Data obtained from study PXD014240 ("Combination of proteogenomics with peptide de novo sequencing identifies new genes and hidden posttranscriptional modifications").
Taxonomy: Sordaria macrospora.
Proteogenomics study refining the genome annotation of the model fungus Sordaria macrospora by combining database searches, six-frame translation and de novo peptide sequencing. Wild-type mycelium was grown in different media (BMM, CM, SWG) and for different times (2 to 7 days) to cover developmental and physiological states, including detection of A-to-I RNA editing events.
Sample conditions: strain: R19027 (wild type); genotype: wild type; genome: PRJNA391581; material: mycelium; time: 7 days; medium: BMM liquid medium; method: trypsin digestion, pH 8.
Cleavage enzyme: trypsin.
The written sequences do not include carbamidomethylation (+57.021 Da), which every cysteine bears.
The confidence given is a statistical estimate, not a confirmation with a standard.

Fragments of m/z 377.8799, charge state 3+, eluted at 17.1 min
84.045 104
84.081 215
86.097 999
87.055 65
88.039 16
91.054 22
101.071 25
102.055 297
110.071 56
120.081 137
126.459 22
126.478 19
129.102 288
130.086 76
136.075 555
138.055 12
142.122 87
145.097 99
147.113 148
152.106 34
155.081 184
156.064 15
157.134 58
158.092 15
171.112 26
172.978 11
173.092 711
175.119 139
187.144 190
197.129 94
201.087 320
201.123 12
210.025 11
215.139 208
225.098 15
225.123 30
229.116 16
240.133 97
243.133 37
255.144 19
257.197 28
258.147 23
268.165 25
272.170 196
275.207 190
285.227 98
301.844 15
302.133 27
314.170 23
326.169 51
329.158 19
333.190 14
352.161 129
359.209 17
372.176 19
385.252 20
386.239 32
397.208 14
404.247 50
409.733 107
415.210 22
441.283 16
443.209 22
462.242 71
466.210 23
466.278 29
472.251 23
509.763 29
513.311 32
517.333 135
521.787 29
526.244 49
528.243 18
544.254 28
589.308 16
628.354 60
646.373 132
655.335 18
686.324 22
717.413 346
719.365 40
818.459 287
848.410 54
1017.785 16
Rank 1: AELTAELEKK (0.99)
Mods: none; Formula: C49H86N12O18; Calculated monoisotopic mass: 1130.6183 Da; Error: -0.4 ppm; Intensity explained: 64%; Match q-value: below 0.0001; Protein's organism: Sordaria macrospora; Neutral mass: 1130.618 Da
Fragment assignments: 86.097 = imm. L/I | 173.092 = a2 | 717.413 = y6 | 201.087 = b2 | 102.055 = imm. E | 129.102 = y1-H2O | 818.459 = y7 | 84.081 = imm. K-NH3 | 215.139 = internal LT | 187.144 = internal LT-CO | 275.207 = y2 | 147.113 = y1 | 517.333 = y4 | 646.373 = y5 | 409.733 = y7^2 | 84.045 = imm. E-H2O | 197.129 = internal LT-H2O | 130.086 = y1-NH3 | 404.247 = y3 | 243.133 = internal EL | 386.239 = y3-H2O | 225.123 = internal EL-H2O | 466.278 = y8^2 | 521.787 = y9-H2O^2 | 257.197 = y2-H2O | 302.133 = internal TAE | 314.170 = b3 | 372.176 = internal ELE | 359.209 = y6^2 | 397.208 = b4-H2O